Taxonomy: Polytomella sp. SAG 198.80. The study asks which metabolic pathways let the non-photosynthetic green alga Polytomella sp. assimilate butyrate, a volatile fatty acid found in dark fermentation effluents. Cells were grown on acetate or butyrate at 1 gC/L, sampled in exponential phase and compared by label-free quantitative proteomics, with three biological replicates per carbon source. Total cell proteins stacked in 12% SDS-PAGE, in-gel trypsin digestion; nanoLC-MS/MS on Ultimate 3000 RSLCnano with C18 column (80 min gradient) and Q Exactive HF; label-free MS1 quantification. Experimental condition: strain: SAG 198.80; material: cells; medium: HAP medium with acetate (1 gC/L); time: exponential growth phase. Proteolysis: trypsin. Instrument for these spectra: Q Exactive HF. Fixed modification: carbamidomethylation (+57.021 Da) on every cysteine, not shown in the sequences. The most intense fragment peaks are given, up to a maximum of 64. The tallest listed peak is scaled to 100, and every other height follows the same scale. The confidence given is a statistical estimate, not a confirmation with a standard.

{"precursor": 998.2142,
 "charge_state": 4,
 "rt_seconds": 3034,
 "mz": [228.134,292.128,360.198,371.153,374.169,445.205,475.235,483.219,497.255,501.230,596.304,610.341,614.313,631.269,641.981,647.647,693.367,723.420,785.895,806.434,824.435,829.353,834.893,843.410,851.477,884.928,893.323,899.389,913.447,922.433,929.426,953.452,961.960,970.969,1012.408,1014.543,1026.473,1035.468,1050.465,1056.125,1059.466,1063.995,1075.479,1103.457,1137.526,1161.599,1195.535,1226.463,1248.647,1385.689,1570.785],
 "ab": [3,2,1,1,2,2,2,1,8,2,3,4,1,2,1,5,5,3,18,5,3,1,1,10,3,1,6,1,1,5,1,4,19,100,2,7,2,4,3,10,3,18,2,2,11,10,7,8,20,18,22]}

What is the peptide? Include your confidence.
GVAIDGTPLPFEAGEM[+15.9949]DFGEPGTN[+0.9840]GQHSFYQLIHQGR - fairly high, 95%

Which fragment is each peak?
| m/z | ion |
|---|---|
| 228.134 | b3 |
| 292.128 | internal YQ |
| 360.198 | y3 |
| 371.153 | internal DGTP |
| 374.169 | internal PFE |
| 445.205 | internal PFEA |
| 497.255 | y4 |
| 596.304 | b7-H2O |
| 610.341 | y5 |
| 614.313 | b7 |
| 631.269 | internal PFEAGE |
| 647.647 | y17+++ |
| 693.367 | y11++ |
| 723.420 | y6 |
| 785.895 | y13++ |
| 806.434 | b9-H2O |
| 824.435 | b9 |
| 834.893 | y14-NH3++ |
| 843.410 | y14++ |
| 851.477 | y7 |
| 884.928 | y15-H2O++ |
| 913.447 | y16-H2O++ |
| 922.433 | y16++ |
| 961.960 | y17-H2O++ |
| 970.969 | y17++ |
| 1014.543 | y8 |
| 1026.473 | y18-H2O++ |
| 1056.125 | y28+++ |
| 1063.995 | y19++ |
| 1137.526 | y20++ |
| 1161.599 | y9 |
| 1248.647 | y10 |
| 1385.689 | y11 |
| 1570.785 | y13 |

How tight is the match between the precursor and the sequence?
The theoretical m/z is 998.2154, which gives an error of -1.2 ppm.